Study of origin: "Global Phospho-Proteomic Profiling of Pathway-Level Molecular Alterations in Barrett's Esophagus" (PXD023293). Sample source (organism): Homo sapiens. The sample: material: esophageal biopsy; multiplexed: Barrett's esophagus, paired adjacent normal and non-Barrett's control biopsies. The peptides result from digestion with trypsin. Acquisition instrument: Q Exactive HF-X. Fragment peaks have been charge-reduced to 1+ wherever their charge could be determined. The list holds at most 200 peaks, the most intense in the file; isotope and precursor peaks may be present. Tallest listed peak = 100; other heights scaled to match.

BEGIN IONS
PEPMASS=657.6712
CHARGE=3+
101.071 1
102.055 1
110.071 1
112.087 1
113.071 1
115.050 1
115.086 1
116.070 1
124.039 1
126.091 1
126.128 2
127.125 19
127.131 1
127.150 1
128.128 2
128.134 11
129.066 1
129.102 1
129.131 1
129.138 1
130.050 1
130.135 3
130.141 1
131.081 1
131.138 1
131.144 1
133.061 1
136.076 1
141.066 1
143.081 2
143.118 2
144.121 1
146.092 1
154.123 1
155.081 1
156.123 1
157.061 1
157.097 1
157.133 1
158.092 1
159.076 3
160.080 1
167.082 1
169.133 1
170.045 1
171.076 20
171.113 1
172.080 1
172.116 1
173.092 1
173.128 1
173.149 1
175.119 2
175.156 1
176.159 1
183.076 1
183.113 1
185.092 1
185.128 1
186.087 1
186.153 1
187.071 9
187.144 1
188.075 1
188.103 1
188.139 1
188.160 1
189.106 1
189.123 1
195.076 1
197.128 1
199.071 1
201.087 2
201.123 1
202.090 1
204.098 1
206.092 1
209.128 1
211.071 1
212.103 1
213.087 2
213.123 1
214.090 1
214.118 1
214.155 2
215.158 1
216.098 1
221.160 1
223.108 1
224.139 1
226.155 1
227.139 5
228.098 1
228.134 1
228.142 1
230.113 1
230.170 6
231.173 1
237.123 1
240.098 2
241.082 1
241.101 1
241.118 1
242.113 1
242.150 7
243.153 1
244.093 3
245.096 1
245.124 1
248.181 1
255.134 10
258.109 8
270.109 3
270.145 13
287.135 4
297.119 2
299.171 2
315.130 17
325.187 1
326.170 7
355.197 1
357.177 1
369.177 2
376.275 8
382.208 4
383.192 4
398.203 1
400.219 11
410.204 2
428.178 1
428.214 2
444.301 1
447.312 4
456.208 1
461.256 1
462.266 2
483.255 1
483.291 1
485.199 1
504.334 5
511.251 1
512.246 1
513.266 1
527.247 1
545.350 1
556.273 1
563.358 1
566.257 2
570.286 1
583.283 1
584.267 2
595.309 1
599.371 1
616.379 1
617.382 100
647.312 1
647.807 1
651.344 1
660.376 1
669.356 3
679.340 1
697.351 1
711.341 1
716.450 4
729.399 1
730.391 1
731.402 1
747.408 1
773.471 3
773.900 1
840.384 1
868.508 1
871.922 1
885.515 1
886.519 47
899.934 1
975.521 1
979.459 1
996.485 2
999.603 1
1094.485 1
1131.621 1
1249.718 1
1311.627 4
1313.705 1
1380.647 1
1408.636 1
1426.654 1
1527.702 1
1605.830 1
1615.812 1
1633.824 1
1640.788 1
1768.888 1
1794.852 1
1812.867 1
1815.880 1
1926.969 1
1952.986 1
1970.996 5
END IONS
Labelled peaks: 175.119 y1 +R, 512.246 y4 +SSY, 583.283 y5 +A, 711.341 y6 +Q, 840.384 y7 +E, 996.485 y8 +R, 1311.627 y11 +SLD, 1426.654 y12 +N[Deamidated], 1527.702 y13 +T, 1640.788 y14 +L, 444.301 b2 +[TMT6plex]-TL, 545.350 b3 +T, 660.376 b4 +N[Deamidated], 747.408 b5 +S, 975.521 b7 +LD, 1131.621 b8 +R, 730.391 b11^2 +EQA, 773.900 b12^2 +S, 1633.824 b13 +S, 158.092 y1-NH3, 566.257 y5-NH3, 979.459 y8-NH3, 1094.485 y9-NH3, 647.312 y11-H2O^2, 1408.636 y12-H2O, 729.399 b5-H2O, 1615.812 b13-H2O, 1605.830 a13, 1970.996 parent, 101.071 imm. Q, 102.055 imm. E, 112.087 imm. R-NH3, 136.076 imm. Y, 230.170 whole tag, 126.128 reporter, 127.125 reporter, 127.131 reporter, 128.128 reporter, 128.134 reporter, 129.131 reporter, 129.138 reporter, 130.135 reporter, 130.141 reporter, 131.138 reporter, 131.144 reporter, 231.173 whole tag isotope
First choice: [TMT6plex]-TLTN[Deamidated]SLDREQASSYR
ID confidence: 0.40
Neutral mass: 1969.992 Da